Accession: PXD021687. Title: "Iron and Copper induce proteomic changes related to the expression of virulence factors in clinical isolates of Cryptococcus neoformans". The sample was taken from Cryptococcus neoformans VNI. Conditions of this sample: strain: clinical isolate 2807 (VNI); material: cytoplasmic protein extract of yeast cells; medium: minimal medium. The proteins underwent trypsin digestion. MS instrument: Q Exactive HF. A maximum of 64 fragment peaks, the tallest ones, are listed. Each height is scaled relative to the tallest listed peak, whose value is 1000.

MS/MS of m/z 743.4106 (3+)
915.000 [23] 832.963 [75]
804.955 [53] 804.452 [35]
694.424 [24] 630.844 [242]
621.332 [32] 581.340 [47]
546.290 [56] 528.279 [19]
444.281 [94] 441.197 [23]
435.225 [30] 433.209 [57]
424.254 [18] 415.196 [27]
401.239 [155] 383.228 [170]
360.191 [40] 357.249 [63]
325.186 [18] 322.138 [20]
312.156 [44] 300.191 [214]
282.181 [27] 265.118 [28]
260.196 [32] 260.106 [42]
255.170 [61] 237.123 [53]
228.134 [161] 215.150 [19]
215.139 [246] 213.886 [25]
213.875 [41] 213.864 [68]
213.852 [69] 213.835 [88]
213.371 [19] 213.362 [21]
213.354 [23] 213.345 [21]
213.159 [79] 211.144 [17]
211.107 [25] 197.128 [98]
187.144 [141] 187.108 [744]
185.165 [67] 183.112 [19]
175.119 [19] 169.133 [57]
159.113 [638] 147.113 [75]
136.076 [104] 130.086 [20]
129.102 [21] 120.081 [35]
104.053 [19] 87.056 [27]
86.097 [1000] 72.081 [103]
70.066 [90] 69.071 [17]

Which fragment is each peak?
147.113 y1, 260.196 y2, 357.249 y3, 444.281 y4, 581.340 y5, 694.424 y6, 804.452 y15²⁺, 832.963 y16²⁺, 187.108 b2, 300.191 b3, 401.239 b4, 129.102 y1-H2O, 130.086 y1-NH3, 282.181 b3-H2O, 383.228 b4-H2O, 546.290 b5-H2O, 159.113 a2, 185.165 int VI-CO, 187.144 int IT-CO, 197.128 int IT-H2O, 211.144 int PL, 213.159 int VI, 215.139 int IT, 237.123 int TY-CO, 265.118 int TY, 322.138 int TYG, 435.225 int ITYG, 70.066 immonium P, 72.081 immonium V, 86.097 immonium L/I, 136.076 immonium Y, 804.955 y15²⁺ M+1

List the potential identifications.
SVITYGPSSSISLEIIHSPLK
ID confidence: 0.99
Lower-ranked matches: none

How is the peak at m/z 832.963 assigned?
m/z 832.963 = y16²⁺; the last 16 residues (GPSSSISLEIIHSPLK), charge 2+.

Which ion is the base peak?
It is immonium L/I at m/z 86.097: the immonium ion of leucine or isoleucine.